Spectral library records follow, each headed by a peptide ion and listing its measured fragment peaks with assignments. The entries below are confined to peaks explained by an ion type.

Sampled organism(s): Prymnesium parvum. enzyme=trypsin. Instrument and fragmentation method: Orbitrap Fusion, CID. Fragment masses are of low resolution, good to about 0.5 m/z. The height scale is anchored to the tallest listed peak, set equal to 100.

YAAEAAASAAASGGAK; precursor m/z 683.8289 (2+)
258.1 Th / 10 "y3-NH3", 275.3 Th / 6 "y3", 332.2 Th / 7 "y4", 419.2 Th / 15 "y5"
490.2 Th / 16 "y6", 561.2 Th / 20 "y7", 648.4 Th / 31 "b7", 674.7 Th / 100 "precursor-H2O++"
719.3 Th / 25 "y9", 788.3 Th / 7 "b9-H2O", 790.5 Th / 17 "y10", 806.4 Th / 7 "b9"
861.5 Th / 13 "y11", 877.5 Th / 8 "b10", 932.5 Th / 14 "y12"
How sure: 99%